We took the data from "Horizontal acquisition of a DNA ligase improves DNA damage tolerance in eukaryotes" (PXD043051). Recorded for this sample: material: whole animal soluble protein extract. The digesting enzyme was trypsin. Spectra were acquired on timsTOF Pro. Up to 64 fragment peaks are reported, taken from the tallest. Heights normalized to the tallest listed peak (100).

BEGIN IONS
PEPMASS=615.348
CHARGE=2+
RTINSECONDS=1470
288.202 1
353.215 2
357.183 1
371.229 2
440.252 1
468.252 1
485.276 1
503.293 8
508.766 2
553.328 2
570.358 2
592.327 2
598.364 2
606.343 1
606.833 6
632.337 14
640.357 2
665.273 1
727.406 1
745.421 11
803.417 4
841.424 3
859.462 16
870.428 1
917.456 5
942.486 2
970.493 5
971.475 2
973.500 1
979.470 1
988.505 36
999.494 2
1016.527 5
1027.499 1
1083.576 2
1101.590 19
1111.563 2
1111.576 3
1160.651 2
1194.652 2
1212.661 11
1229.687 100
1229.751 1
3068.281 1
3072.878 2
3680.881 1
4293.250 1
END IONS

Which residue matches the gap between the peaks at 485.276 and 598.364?
Here the gap is 113.088, a match for leucine or isoleucine (L/I) with its residue mass of 113.084.

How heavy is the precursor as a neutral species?
Take the m/z, subtract 1.00728, multiply what remains by 2, and you get 1228.681 Da.

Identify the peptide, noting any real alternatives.
KIENLENTIR (99%)

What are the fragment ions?
288.202: y(2)+, 353.215: b(3)-H2O+, 371.229: b(3)+, 468.252: b(4)-NH3+, 485.276: b(4)+, 503.293: y(4)+, 570.358: a(5)+, 598.364: b(5)+, 606.343: prec-H2O++, 606.833: prec-NH3++, 632.337: y(5)+, 727.406: b(6)+, 745.421: y(6)+, 859.462: y(7)+, 942.486: b(8)+, 970.493: y(8)-H2O+, 971.475: y(8)-NH3+, 988.505: y(8)+, 1083.576: y(9)-H2O+, 1101.590: y(9)+, 1229.687: prec+